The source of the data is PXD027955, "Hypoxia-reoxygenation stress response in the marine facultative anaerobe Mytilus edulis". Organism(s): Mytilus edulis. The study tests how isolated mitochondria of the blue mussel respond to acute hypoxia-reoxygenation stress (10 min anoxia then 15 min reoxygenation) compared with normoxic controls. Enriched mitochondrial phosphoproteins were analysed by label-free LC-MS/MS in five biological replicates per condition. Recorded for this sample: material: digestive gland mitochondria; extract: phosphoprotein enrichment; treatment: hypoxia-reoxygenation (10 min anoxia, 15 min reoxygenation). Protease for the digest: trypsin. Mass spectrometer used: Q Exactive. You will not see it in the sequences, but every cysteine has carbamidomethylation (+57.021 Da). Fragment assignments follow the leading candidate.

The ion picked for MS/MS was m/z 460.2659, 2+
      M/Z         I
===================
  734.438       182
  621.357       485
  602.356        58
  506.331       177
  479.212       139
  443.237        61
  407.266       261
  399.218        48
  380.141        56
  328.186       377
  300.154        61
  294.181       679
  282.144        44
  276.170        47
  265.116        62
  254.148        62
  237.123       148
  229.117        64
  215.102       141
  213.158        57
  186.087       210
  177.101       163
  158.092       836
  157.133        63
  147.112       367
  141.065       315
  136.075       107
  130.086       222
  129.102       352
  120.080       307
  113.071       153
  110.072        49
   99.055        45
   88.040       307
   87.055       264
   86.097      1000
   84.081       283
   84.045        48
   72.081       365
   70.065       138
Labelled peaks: imm V = 72.081 | imm K-NH3 = 84.081 | imm L/I = 86.097 | a1 = 87.055 | imm D = 88.040 | imm F = 120.080 | y1-H2O = 129.102 | y1-NH3 = 130.086 | y1 = 147.112 | a2 = 158.092 | b2 = 186.087 | internal VI = 213.158 | internal DV = 215.102 | internal LD = 229.117 | y2-H2O = 276.170 | b3-NH3 = 282.144 | y2 = 294.181 | internal ALD = 300.154 | internal LDV = 328.186 | y3 = 407.266 | y4 = 506.331 | y5 = 621.357 | y6 = 734.438
Best candidate: NALDVIFK
Match confidence: confident, 99%
Calculated monoisotopic mass: 918.5175 Da; Precursor mass error: -0.2 ppm; Intensity explained: 80%; Backbone bonds with an ion: 6 of 7; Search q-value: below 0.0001; Residues the ladder does not order: N1-A2